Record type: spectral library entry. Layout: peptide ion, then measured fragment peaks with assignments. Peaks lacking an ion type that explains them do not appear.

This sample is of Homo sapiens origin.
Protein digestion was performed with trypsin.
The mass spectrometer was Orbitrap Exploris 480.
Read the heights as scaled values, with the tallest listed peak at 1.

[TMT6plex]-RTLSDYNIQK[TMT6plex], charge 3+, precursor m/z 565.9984
802.461 : 1.00 = b5, 230.170 : 0.35 = cleaved tag
1079.567 : 0.34 = b7, 504.334 : 0.24 = y2
376.275 : 0.23 = y1, 136.076 : 0.23 = imm Y
785.434 : 0.21 = b5-NH3, 1051.570 : 0.15 = a7
487.307 : 0.12 = y2-NH3, 470.292 : 0.10 = b2-NH3
617.417 : 0.07 = y3, 1062.538 : 0.07 = b7-NH3
583.377 : 0.07 = b3-NH3, 784.445 : 0.06 = b5-H2O
937.526 : 0.05 = a6, 965.526 : 0.04 = b6
670.410 : 0.04 = b4-NH3, 647.341 : 0.03 = y9-NH3++
483.265 : 0.03 = b6++, 486.324 : 0.03 = y2-H2O
344.219 : 0.03 = b4++, 731.464 : 0.03 = y4
948.499 : 0.03 = b6-NH3, 386.270 : 0.03 = b1
600.399 : 0.03 = b3, 278.113 : 0.02 = int. YN
894.525 : 0.02 = y5
Estimated confidence: near certain